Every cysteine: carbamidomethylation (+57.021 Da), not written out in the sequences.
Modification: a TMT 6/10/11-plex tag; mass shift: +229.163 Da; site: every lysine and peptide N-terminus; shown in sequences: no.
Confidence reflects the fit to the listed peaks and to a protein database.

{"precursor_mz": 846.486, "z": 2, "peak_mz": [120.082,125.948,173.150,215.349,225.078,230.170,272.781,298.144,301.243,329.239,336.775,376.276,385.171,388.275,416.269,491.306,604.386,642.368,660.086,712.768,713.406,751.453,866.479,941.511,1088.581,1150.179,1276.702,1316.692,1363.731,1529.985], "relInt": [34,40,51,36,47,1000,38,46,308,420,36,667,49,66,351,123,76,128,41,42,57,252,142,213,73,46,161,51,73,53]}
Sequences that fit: {"VSPEALDFLDK": 0.99}
Modifications: only the fixed ones
Formula: C72[13C]8H128N14[15N]2O23
Share of listed intensity explained: 90%
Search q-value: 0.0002
Observed mass: 1690.957 Da
Interpreted peaks: immonium F (120.082), tag ion (230.170), a1 (301.243), b1 (329.239), y1 (376.276), int(SPEA) (385.171), a2 (388.275), b2 (416.269), y2 (491.306), y3 (604.386), b4 (642.368), b5 (713.406), y4 (751.453), y5 (866.479), b7 (941.511), b8 (1088.581), y9 (1276.702), b10 (1316.692), y10 (1363.731)

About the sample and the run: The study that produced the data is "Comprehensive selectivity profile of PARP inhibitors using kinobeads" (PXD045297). The biological material was derived from Homo sapiens. Protease used: trypsin.